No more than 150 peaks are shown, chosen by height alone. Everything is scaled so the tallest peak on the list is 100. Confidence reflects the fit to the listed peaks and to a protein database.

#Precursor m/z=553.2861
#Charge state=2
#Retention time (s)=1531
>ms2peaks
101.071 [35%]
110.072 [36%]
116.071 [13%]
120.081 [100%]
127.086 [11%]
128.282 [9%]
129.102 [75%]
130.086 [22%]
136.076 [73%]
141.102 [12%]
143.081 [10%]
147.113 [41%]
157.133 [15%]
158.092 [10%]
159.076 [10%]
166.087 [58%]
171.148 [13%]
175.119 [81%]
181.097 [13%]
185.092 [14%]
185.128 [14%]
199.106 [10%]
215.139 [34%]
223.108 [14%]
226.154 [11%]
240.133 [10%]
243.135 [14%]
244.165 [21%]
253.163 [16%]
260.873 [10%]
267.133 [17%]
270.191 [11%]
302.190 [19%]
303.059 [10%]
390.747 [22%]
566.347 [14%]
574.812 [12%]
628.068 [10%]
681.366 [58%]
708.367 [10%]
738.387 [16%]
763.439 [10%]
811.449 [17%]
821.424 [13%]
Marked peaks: immonium F = 120.081; b6 = 681.366; y1 = 166.087; immonium Q = 101.071; y2 = 267.133; b2-NH3 = 253.163; b7 = 738.387; b8-H2O = 821.424; b2 = 270.191
Potential peptides:
- LRQPADGTTF, very strong
Modified residues: none | Monoisotopic mass: 1104.5564 Da | Matched intensity: 31% | Cleavages seen: 5 of 9 | Protein match: UBC core domain-containing protein (PTTT1_LOCUS10904, A0A8J9S2F5) | Organism: Phaeodactylum tricornutum | Measured neutral mass: 1104.558 Da | Stretches of unproven order: L1-R2, Q3-D6

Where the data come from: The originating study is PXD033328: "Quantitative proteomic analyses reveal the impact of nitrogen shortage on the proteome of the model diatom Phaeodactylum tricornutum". The sample comes from Phaeodactylum tricornutum. Recorded for this sample: strain: Pt1 CCMP2561; material: cells; time: 7 days. enzyme=trypsin. Instrument: Q Exactive HF; fragmentation: HCD.